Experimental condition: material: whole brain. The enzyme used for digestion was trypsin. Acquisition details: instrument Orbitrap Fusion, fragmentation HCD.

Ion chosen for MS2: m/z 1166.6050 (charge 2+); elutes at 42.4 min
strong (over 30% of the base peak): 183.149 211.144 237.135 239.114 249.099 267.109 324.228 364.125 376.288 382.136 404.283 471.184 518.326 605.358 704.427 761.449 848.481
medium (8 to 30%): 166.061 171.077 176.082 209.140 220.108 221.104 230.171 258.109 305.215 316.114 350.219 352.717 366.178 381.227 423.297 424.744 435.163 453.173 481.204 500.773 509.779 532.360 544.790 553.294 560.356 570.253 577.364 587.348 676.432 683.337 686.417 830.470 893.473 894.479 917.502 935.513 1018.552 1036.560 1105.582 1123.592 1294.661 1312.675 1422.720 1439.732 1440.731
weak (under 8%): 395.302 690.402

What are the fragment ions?
y4	471.18
y5	570.25
y6	683.34
y8	893.47
b1	404.28
b2	518.33
b3	605.36
b4	704.43
b5	761.45
b6	848.48
b7	935.51
b8	1036.56
b9	1123.59
b12	1439.73
y3-H2O	316.11
y4-H2O	453.17
b3-H2O	587.35
b4-H2O	686.42
b6-H2O	830.47
b7-H2O	917.50
b8-H2O	1018.55
b9-H2O	1105.58
a1	376.29
a3	577.36
a4	676.43
int PL-CO	183.15
int VH-CO	209.14
int PL	211.14
int VH	237.14
int HE-CO	239.11
int HE-H2O	249.10
int HE	267.11
int PLL	324.23
int LVH	350.22
int HED-H2O	364.13
int VHE	366.18
int HED	382.14
int PLLV	423.30
int VHED	481.20
int PLLVH	560.36
intact tag	305.22
b12 isotope	1440.73

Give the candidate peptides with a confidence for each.
#1 [+304.2071]-VNSVGSSTSSTQPLLVHEDA, 99%

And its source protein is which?
Mast/stem cell growth factor receptor (Kit, Q63116), residues 959 to 978.

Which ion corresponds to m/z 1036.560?
mz=1036.560; ion=b8; description=the first 8 residues (VNSVGSST), charge 1+

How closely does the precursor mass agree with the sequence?
The mass error is +3.2 ppm, as the calculated m/z is 1166.6012.